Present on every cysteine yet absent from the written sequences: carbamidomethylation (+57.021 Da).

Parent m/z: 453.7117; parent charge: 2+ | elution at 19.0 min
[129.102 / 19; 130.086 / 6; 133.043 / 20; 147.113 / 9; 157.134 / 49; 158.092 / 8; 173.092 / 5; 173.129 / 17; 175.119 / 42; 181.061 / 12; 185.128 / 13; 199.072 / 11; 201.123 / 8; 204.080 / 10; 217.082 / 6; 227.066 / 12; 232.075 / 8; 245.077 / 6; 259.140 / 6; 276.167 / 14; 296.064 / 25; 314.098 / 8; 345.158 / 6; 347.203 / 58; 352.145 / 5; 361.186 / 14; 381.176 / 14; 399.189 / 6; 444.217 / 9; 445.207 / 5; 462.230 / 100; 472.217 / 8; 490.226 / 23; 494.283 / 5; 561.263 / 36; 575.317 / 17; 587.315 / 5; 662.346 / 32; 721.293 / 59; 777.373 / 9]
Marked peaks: 175.119 y1 +R | 276.167 y2 +T | 347.203 y3 +A | 462.230 y4 +D | 575.317 y5 +L | 662.346 y6 +S | 777.373 y7 +D | 245.077 b2 +ED | 158.092 y1-17 | 259.140 y2-17 | 444.217 y4-18 | 227.066 b2-18 | 314.098 b3-18 | 217.082 a2 | 173.092 internal-AT | 173.129 internal-SL-28 | 201.123 internal-SL
Likeliest peptide: EDSLDATR, 99%
Mods: none | Chemical formula: C35H59N11O17 | Calculated monoisotopic mass: 905.4090 Da | Backbone bonds with an ion: 7 of 7 | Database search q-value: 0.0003 | Protein: Phospholipid-transporting ATPase IB (ATP8A2, Q9NTI2) | Measured neutral mass: 905.409 Da | Order taken from the database: none
Probably mixed in: ALCAEADR [z=2] - 185.128 b2 | 345.158 b3 | 361.186 y3 | 490.226 y4 | 561.263 y5 | 721.293 y6

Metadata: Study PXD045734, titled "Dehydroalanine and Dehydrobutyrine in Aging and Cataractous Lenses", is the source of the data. The sample was prepared from Homo sapiens. For digestion, trypsin was used. Acquisition details: instrument Q Exactive, fragmentation HCD.